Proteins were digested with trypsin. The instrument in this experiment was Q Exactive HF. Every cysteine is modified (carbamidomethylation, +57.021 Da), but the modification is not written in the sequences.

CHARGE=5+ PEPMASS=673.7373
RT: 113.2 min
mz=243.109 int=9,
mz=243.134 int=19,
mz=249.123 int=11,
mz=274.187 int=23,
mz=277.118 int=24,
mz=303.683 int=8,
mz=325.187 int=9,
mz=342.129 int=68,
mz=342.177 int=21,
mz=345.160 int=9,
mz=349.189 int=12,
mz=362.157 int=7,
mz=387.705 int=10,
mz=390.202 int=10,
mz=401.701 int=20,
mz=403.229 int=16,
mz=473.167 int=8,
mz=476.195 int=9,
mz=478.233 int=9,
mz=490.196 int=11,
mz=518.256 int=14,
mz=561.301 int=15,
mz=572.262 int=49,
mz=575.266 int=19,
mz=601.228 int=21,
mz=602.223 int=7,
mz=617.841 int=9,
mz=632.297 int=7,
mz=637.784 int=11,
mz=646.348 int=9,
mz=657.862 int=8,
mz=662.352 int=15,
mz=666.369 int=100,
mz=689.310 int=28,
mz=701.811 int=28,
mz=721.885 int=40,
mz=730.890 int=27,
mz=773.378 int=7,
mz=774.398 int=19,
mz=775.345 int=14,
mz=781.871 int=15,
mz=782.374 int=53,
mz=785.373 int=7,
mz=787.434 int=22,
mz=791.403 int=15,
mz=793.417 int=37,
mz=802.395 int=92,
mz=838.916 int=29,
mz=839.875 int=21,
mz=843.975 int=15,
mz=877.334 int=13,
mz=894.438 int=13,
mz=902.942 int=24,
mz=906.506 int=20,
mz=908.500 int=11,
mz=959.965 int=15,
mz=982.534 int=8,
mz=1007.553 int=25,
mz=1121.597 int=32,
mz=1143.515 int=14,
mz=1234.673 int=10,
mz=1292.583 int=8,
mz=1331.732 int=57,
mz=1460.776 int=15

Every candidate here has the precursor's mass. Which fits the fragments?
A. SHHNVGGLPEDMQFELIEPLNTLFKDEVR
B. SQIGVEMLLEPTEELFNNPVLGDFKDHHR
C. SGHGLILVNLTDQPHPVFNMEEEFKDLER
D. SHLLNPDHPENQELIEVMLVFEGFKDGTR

Result: A, SHHNVGGLPEDMQFELIEPLNTLFKDEVR.

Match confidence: confident
Interpreted peaks:
y2	274.187
y3	403.229
y4	518.256
y5	646.348
y6	793.417
y7	906.506
y8	1007.553
y9	1121.597
y9²⁺	561.301
y10	1234.673
y10²⁺	617.841
y11	1331.732
y11²⁺	666.369
y12	1460.776
y12²⁺	730.890
y13²⁺	787.434
y14²⁺	843.975
y15²⁺	908.500
b3	362.157
b4	476.195
b5	575.266
b6	632.297
b7	689.310
b7²⁺	345.160
b8	802.395
b8²⁺	401.701
b11	1143.515
b11²⁺	572.262
b12²⁺	637.784
b13²⁺	701.811
b14²⁺	775.345
b15²⁺	839.875
y11-NH3²⁺	657.862
y12-H2O²⁺	721.885
b8-NH3	785.373
a8	774.398
internal-EL	243.134
internal-FE-CO	249.123
internal-FE	277.118
internal-PLN	325.187
internal-PED	342.129
internal-FEL	390.202
internal-PEDM	473.167
internal-PEDMQ	601.228